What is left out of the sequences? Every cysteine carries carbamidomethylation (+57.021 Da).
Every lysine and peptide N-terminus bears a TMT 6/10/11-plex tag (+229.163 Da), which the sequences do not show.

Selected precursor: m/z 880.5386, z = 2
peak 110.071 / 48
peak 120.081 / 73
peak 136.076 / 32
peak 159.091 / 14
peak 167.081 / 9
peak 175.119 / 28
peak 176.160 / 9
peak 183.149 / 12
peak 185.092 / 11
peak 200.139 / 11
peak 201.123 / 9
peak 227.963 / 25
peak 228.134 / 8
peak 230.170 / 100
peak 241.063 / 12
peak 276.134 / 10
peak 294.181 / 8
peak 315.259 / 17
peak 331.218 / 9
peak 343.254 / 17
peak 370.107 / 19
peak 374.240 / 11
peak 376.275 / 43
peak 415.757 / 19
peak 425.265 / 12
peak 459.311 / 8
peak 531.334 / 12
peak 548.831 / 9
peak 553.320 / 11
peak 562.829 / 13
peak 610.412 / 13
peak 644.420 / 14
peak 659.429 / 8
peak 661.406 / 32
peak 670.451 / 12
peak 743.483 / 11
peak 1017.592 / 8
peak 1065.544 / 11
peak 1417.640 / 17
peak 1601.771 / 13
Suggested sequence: TVTLVGWIPSTK - 0.99
Modified residues: only the fixed ones
Calculated mass: 1759.0650 Da
Precursor error: -1.3 ppm
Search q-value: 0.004
Protein's organism: Drosophila melanogaster
Stretches of unproven order: V2-T3, G6-I8, P9-T11
What each peak is:
peak 110.071 / 48 unassigned
peak 120.081 / 73 unassigned
peak 136.076 / 32 unassigned
peak 159.091 / 14 Imm-W
peak 167.081 / 9 unassigned
peak 175.119 / 28 unassigned
peak 176.160 / 9 unassigned
peak 183.149 / 12 unassigned
peak 185.092 / 11 unassigned
peak 200.139 / 11 unassigned
peak 201.123 / 9 unassigned
peak 227.963 / 25 unassigned
peak 228.134 / 8 unassigned
peak 230.170 / 100 intact tag
peak 241.063 / 12 unassigned
peak 276.134 / 10 unassigned
peak 294.181 / 8 unassigned
peak 315.259 / 17 unassigned
peak 331.218 / 9 b1
peak 343.254 / 17 unassigned
peak 370.107 / 19 unassigned
peak 374.240 / 11 unassigned
peak 376.275 / 43 y1
peak 415.757 / 19 unassigned
peak 425.265 / 12 unassigned
peak 459.311 / 8 y2-H2O
peak 531.334 / 12 b3
peak 548.831 / 9 unassigned
peak 553.320 / 11 unassigned
peak 562.829 / 13 unassigned
peak 610.412 / 13 unassigned
peak 644.420 / 14 b4
peak 659.429 / 8 unassigned
peak 661.406 / 32 y4
peak 670.451 / 12 unassigned
peak 743.483 / 11 b5
peak 1017.592 / 8 y7
peak 1065.544 / 11 unassigned
peak 1417.640 / 17 unassigned
peak 1601.771 / 13 unassigned

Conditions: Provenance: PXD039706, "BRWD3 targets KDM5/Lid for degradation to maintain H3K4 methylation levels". Taxon: Drosophila melanogaster. Conditions of this sample: material: embryos; time: 18-24 h after egg laying; extract: anti-HA immunoprecipitation; mixed conditions: BRWD3-HA IP and Oregon-R control IP, 3 replicates each. Enzymatic digestion was performed using trypsin. Tandem mass spectra were obtained on Orbitrap Fusion by means of HCD fragmentation.